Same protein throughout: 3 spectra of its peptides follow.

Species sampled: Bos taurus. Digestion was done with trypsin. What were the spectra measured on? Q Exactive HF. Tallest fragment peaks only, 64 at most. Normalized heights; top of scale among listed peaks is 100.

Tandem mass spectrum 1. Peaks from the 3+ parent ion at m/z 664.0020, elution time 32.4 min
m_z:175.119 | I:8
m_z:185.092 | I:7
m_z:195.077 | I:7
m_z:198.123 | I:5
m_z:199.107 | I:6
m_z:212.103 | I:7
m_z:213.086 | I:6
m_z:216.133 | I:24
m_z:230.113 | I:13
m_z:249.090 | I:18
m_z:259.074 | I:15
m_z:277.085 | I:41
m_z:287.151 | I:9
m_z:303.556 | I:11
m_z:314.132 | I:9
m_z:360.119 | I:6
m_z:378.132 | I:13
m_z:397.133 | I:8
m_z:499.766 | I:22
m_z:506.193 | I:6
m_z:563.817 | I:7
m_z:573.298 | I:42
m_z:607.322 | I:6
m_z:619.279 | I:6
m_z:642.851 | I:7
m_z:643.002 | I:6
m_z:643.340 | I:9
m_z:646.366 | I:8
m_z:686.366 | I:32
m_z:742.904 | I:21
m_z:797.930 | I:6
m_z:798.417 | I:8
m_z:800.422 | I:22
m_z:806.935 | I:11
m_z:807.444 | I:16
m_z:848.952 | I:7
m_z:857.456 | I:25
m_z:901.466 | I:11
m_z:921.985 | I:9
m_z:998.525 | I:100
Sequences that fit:
- M(+15.99)ETQLSASKPTGGLPETAR (99%)
Peak identities: y_1 = 175.119; internal SK-18 = 198.123; internal PT = 199.107; b_2-64 = 213.086; internal SK = 216.133; y_4-17^2+ = 230.113; a_2 = 249.090; b_2-18 = 259.074; b_2 = 277.085; y_5^2+ = 287.151; b_3-64 = 314.132; b_3-18 = 360.119; b_3 = 378.132; y_10^2+ = 499.766; b_4 = 506.193; y_11^2+ = 563.817; y_5 = 573.298; y_12^2+ = 607.322; b_5 = 619.279; y_13^2+ = 642.851; y_14^2+ = 686.366; y_15^2+ = 742.904; y_16-18^2+ = 797.930; y_16-17^2+ = 798.417; y_8 = 800.422; y_16^2+ = 806.935; y_17-17^2+ = 848.952; y_17^2+ = 857.456; y_9 = 901.466; y_18^2+ = 921.985; y_10 = 998.525

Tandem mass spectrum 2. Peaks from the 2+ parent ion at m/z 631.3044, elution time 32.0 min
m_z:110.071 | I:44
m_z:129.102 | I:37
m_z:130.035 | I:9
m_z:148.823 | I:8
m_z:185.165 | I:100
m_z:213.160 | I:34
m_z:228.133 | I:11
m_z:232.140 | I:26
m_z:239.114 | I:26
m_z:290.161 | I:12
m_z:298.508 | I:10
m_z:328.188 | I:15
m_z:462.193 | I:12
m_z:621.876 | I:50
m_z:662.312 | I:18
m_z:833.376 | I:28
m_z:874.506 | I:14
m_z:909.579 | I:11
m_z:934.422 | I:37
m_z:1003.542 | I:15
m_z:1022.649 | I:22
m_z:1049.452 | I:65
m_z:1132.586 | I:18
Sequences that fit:
- VLDTGNSLDDGR (99%)
Peak identities: a_2 = 185.165; b_2 = 213.160; y_2 = 232.140; b_3 = 328.188; y_4 = 462.193; y_6 = 662.312; y_8 = 833.376; y_9 = 934.422; y_10 = 1049.452

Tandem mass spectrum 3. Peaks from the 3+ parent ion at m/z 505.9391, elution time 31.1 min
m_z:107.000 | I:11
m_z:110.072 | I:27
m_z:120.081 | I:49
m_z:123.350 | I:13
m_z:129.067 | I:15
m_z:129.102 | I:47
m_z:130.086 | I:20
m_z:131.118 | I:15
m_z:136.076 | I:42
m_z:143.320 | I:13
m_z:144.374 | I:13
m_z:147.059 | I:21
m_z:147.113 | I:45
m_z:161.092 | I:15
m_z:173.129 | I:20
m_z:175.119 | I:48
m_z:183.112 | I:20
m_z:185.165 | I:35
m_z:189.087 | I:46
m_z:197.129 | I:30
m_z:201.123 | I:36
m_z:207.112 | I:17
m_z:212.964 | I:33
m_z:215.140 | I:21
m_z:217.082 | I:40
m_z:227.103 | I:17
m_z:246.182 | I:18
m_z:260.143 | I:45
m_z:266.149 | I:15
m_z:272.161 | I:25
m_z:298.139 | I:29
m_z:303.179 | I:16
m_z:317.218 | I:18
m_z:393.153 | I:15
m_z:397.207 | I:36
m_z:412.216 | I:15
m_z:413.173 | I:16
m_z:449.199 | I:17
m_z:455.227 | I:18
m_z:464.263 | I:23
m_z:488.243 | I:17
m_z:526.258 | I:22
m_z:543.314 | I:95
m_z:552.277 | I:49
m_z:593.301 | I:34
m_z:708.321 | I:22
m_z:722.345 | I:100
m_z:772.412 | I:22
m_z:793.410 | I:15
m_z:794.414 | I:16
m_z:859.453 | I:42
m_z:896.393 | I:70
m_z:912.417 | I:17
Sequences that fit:
- LSGQSAISTQPEAVK (99%)
Peak identities: y_1-18 = 129.102; y_1-17 = 130.086; y_1 = 147.113; a_2 = 173.129; b_2-18 = 183.112; b_2 = 201.123; y_2 = 246.182; y_5^2+ = 272.161; internal PEA = 298.139; y_3 = 317.218; internal PEAV = 397.207; b_5-18 = 455.227; b_6-18 = 526.258; y_5 = 543.314; y_8 = 859.453

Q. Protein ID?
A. Microtubule actin crosslinking factor 1 (MACF1, A0AAA9T0L5).